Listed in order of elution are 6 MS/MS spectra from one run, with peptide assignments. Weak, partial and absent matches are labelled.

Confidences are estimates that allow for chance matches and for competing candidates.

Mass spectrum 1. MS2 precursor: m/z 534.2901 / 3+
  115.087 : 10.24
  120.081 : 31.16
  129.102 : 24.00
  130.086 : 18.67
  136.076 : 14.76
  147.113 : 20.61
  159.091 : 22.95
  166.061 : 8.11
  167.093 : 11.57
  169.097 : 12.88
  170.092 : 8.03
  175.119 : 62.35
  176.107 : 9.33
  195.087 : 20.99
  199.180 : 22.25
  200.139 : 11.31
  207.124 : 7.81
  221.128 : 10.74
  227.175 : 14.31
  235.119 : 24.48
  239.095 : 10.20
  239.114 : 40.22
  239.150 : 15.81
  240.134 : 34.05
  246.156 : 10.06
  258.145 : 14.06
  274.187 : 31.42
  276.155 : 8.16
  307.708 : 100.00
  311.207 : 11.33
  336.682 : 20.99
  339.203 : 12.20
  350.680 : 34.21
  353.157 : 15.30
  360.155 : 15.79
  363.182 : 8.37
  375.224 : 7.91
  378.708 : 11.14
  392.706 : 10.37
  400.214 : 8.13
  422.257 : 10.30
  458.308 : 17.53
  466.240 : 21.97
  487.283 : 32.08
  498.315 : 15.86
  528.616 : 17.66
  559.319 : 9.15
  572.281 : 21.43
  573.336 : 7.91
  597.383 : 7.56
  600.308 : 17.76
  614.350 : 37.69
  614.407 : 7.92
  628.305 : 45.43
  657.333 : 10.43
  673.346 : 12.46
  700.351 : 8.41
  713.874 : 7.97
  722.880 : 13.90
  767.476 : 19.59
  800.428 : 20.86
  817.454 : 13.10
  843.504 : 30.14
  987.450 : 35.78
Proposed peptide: THNIPHVWPAAVEK as its M+2 isotope (prob. 99%)
Protein's organism: Aliivibrio salmonicida
Neutral mass: 1599.848 Da (M+2 peak)
Peak assignments: y1 at 147.113, y2 at 276.155, y3 at 375.224, y6 at 614.350, y7 at 800.428, b2 at 239.114, b3 at 353.157, b4 at 466.240, b6 at 700.351, b6 2+ at 350.680, b7 2+ at 400.214, y1-H2O at 129.102, y1-NH3 at 130.086, y2-H2O at 258.145, int. PAA at 240.134, int. PAAV at 339.203, imm. W at 159.091

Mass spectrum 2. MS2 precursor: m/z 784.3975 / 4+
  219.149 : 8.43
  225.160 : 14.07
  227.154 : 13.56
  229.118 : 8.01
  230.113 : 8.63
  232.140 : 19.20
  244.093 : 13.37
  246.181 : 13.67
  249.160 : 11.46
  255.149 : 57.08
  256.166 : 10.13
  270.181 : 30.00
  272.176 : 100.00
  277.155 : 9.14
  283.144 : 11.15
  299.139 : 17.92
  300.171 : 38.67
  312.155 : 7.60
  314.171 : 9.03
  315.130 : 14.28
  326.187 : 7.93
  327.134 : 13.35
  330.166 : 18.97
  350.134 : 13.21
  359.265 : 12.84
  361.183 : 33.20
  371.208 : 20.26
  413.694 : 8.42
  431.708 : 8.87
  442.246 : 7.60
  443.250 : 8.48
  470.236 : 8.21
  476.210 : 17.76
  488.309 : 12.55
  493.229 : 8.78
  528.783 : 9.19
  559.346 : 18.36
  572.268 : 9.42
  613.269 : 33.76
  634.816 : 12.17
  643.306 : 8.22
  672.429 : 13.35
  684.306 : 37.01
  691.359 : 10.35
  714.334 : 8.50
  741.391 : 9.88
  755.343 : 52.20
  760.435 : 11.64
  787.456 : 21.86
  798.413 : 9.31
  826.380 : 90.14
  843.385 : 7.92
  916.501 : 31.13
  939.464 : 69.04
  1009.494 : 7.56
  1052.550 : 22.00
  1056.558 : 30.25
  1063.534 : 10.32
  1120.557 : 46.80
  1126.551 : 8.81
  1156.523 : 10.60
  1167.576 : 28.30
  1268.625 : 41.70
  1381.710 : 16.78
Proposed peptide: WLAALKNENAQGEYYLTDIIAAAHDEGR as its M+2 isotope (prob. 80%) or other (prob. 20%)
Neutral mass: 3133.561 Da (M+2 peak)
Peak assignments: y2 at 232.140, y3 at 361.183, y4 at 476.210, y5 at 613.269, y6 at 684.306, y7 at 755.343, y8 at 826.380, y8 2+ at 413.694, y9 at 939.464, y9 2+ at 470.236, y10 at 1052.550, y11 at 1167.576, y12 at 1268.625, y12 2+ at 634.816, y13 at 1381.710, y13 2+ at 691.359, b2 at 300.171, b3 at 371.208, b4 at 442.246, a2 at 272.176, int. DI at 229.118, int. NE at 244.093, int. YL-CO at 249.160, int. LAA at 256.166, int. YL at 277.155, int. YY-CO at 299.139, int. LTD-H2O at 312.155, int. ENA at 315.130, int. YY at 327.134, int. LTD at 330.166, int. GEY at 350.134, int. LTDI at 443.250, int. YLTD at 493.229

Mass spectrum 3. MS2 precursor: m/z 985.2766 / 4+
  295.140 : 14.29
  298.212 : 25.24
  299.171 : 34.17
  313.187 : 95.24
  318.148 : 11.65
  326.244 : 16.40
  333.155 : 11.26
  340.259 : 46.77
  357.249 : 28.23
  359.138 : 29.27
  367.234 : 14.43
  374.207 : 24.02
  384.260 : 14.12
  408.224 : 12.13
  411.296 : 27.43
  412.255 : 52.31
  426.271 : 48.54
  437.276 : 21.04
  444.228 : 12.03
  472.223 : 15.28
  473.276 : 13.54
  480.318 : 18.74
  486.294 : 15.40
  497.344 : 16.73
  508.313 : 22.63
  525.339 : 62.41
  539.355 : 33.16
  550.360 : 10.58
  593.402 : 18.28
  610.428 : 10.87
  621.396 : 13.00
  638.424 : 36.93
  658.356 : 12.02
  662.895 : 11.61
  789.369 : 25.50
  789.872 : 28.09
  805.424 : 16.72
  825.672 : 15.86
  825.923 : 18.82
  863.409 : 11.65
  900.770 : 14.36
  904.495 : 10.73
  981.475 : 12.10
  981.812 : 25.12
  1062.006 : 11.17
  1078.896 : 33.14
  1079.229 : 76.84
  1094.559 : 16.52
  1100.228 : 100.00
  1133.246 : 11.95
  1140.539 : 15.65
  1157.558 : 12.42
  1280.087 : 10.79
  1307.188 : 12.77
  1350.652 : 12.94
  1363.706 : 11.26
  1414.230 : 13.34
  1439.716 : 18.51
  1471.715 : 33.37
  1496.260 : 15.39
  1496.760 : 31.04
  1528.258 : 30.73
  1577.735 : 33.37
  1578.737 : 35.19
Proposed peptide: ILIAQVPGGM[Oxidation]LTNMESQLKEQGAADRLDEVLIEIPK as its M+2 isotope (prob. 80%) or other (prob. 20%)
Neutral mass: 3937.077 Da (M+2 peak)
Peak assignments: y3 at 357.249, y4 at 486.294, y11 2+ at 662.895, y24 2+ at 1363.706, y25 2+ at 1414.230, y30 3+ at 1100.228, y31 3+ at 1133.246, b3 at 340.259, b4 at 411.296, b5 at 539.355, b6 at 638.424, b6-NH3 at 621.396, a6 at 610.428, int. LIA at 298.212, int. AQV at 299.171, int. IAQ at 313.187, int. GM[Oxidation]L at 318.148, int. VLI at 326.244, int. PGGM[Oxidation] at 359.138, int. IAQV at 412.255, int. LIAQ at 426.271, int. PGGM[Oxidation]L at 472.223

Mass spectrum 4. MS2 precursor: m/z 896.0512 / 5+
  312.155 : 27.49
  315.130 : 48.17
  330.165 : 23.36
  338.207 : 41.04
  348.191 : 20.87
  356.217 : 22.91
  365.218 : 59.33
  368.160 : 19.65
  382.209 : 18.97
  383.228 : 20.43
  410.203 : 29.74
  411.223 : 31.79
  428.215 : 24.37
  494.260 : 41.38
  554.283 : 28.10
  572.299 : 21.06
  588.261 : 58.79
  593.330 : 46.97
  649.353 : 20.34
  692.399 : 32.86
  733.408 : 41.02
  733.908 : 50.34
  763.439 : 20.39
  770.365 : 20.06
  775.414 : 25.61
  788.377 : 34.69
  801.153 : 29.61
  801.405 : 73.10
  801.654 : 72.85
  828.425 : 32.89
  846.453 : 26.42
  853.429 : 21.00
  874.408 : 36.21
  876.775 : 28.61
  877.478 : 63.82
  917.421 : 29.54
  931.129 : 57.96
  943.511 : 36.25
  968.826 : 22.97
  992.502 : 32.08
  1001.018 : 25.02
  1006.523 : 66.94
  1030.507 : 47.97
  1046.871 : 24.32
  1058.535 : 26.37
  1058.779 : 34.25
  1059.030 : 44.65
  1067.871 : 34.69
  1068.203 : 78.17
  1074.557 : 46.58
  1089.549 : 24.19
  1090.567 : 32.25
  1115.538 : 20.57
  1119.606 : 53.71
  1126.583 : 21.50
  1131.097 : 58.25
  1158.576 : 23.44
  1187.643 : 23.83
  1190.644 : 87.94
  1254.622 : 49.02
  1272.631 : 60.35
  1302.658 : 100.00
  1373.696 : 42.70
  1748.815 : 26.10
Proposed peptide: EIIESLKADGSEPEALYAIEHHLM[Oxidation]AEDFKALENAVVEAFK as its M+3 isotope (prob. 90%)
Protein's organism: Aliivibrio salmonicida
Neutral mass: 4475.220 Da (M+3 peak)
Peak assignments: y3 at 365.218, y4 at 494.260, y5 at 593.330, y6 at 692.399, y7 at 763.439, y8 at 877.478, y9 at 1006.523, y10 at 1119.606, y11 at 1190.644, y13 2+ at 733.408, y19 2+ at 1089.549, y23 3+ at 876.775, y24 3+ at 931.129, y25 3+ at 968.826, y26 3+ at 992.502, y28 3+ at 1067.871, b3 at 356.217, b5 at 572.299, b12 at 1272.631, y3-NH3 at 348.191, b3-H2O at 338.207, b5-H2O at 554.283, b12-H2O at 1254.622, int. IES-H2O at 312.155, int. ENA at 315.130, int. IES at 330.165, int. PEAL at 411.223, int. ALEN at 428.215, y13 2+ isotope at 733.908, y28 3+ isotope at 1068.203

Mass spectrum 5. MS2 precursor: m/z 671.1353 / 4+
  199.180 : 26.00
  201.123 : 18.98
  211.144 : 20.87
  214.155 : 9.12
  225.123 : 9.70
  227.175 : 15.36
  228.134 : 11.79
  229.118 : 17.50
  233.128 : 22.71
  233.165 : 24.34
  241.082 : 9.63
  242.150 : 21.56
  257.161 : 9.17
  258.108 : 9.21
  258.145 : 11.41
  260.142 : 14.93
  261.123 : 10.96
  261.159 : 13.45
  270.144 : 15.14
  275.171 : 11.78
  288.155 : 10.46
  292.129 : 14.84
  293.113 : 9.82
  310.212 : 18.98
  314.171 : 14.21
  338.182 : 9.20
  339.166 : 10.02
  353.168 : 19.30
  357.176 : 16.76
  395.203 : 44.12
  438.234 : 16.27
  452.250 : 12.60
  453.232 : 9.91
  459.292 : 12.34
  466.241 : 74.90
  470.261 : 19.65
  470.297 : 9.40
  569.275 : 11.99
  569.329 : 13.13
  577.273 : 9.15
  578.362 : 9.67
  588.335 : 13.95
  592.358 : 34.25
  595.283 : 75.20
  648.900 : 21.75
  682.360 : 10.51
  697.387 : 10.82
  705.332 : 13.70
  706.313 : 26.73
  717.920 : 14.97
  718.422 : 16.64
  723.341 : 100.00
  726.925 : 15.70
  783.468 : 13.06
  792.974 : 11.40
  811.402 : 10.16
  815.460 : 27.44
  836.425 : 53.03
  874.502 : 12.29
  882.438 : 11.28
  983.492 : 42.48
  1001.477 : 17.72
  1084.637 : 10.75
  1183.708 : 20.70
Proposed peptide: LDKLKFEPLVISSLLFLQEAGYR as its M+2 isotope (prob. 99%)
Protein's organism: Aliivibrio salmonicida
Neutral mass: 2680.512 Da (M+2 peak)
Peak assignments: y2 at 338.182, y3 at 395.203, y4 at 466.241, y5 at 595.283, y6 at 723.341, y7 at 836.425, y8 at 983.492, b2 at 229.118, b4 at 470.297, b7 at 874.502, b9 at 1084.637, b10 at 1183.708, b10 2+ at 592.358, b11 2+ at 648.900, y5-H2O at 577.273, y6-H2O at 705.332, y6-NH3 at 706.313, y6-H2O 2+ at 353.168, b13-H2O 2+ at 726.925, b14-H2O 2+ at 783.468, a2 at 201.123, int. LL-CO at 199.180, int. PL at 211.144, int. LQ-CO at 214.155, int. LL at 227.175, int. LF-CO at 233.165, int. LQ at 242.150, int. QE at 258.108, int. LF at 261.159, int. ISS-H2O at 270.144, int. ISS at 288.155, int. AGY at 292.129, int. PLV at 310.212

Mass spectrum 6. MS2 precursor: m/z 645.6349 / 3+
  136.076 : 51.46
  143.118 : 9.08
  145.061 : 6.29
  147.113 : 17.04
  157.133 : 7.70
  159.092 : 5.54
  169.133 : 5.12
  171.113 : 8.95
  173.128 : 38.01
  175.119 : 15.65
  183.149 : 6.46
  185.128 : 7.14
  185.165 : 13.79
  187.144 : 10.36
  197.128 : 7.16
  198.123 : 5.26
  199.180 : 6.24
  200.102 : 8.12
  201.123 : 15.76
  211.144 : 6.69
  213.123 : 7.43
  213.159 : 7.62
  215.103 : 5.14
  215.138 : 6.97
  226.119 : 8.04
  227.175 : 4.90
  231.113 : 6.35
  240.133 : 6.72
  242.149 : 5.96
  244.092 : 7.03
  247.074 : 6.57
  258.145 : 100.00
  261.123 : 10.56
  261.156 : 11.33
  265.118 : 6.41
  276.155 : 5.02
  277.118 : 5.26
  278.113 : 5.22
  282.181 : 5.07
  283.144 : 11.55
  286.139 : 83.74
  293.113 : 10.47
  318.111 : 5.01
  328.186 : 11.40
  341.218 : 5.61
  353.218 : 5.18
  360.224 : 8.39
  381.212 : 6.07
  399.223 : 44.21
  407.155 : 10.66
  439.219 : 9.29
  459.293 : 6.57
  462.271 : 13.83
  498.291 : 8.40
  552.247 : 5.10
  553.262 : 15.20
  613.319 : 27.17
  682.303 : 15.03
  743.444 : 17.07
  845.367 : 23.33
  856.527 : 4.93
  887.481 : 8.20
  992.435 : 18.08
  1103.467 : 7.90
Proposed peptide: [Carbamidomethyl]-DLIVDMAQFYENYEK (prob. 70%) or other (prob. 30%)
Neutral mass: 1933.883 Da
Peak assignments: y1 at 147.113, y2 at 276.155, y3 at 439.219, y4 at 553.262, y5 at 682.303, y6 at 845.367, y7 at 992.435, b2 at 286.139, b3 at 399.223, b4 at 498.291, b5 at 613.319, y8-NH3 at 1103.467, b3-H2O at 381.212, a1 at 145.061, a2 at 258.145, int. IV-CO at 185.165, int. LI-CO at 199.180, int. AQ at 200.102, int. IV at 213.159, int. VD at 215.103, int. LI at 227.175, int. EN at 244.092, int. DM at 247.074, int. YE-CO at 265.118, int. NY at 278.113, int. YE at 293.113, int. DMA at 318.111, int. IVD at 328.186, int. YEN at 407.155, imm. Y at 136.076

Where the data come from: The specimen is from Aliivibrio salmonicida LFI1238. The peptides result from digestion with trypsin. Setup: Q Exactive, HCD.